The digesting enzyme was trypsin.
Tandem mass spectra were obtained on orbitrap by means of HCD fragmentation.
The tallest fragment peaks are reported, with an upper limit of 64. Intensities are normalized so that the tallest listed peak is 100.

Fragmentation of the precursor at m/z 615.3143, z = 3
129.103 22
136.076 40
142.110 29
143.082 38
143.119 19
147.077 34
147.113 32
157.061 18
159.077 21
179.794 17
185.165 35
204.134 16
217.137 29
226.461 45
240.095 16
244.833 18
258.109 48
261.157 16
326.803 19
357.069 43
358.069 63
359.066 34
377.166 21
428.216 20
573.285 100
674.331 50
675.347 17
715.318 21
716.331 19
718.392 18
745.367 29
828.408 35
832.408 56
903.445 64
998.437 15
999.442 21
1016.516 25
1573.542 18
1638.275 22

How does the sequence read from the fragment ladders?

In neutral form, the 3+ precursor at m/z 615.3143 has a mass of 1842.921 Da.

Start at 19.018 (water plus a proton) and follow the y series from the C-terminus:
y1 147.113: +128.095 = K
y3 377.166: +230.053 = a mass that would fit D + D
y5 573.285: +196.119 = tentatively P + V, order unknown
y6 674.331: +101.046 = T
y7 745.367: +71.036 = A
y8 832.408: +87.041 = S
y9 903.445: +71.037 = A
y10 1016.516: +113.071 = L/I
What remains between the final y ion and the whole peptide (MH+)? 827.41 = an unread stretch

From a start of one proton (1.007), the b ions read from the N-terminal end:
b2 143.082: +142.075 = a mass that would fit A + A
b3 258.109: +115.027 = D
b5 428.216: +170.107 = tentatively A + V, or G + L/I, order unknown
b(n) 715.318: +287.102 = an unread stretch
b(n) 828.408: +113.090 = L/I

These singly charged ions give only part of the sequence: <gap 142.075>D<gap 170.107><gap 287.102>LLASAT<gap 196.119><gap 230.053>K. Leu and Ile weigh the same, so both are written L.

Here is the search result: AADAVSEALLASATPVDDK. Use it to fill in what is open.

142.075 Da is AA, whose residues add up to 142.074.
170.107 Da is AV, whose residues add up to 170.106.
287.102 Da is SEA, whose residues add up to 287.112.
196.119 Da is PV, whose residues add up to 196.121.
230.053 Da is DD, whose residues add up to 230.054.
The whole peptide comes to 1842.921 Da, against 1842.921 measured.

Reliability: 99%
Fragment matches: {"147.11": "y1 +K", "377.17": "y3 +DD", "573.29": "y5 +PV", "674.33": "y6 +T", "745.37": "y7 +A", "832.41": "y8 +S", "903.45": "y9 +A", "1016.52": "y10 +L", "143.08": "b2 +AA", "258.11": "b3 +D", "428.22": "b5 +AV", "715.32": "b8 +SEA", "828.41": "b9 +L", "129.10": "y1-H2O", "240.10": "b3-H2O", "159.08": "internal AS"}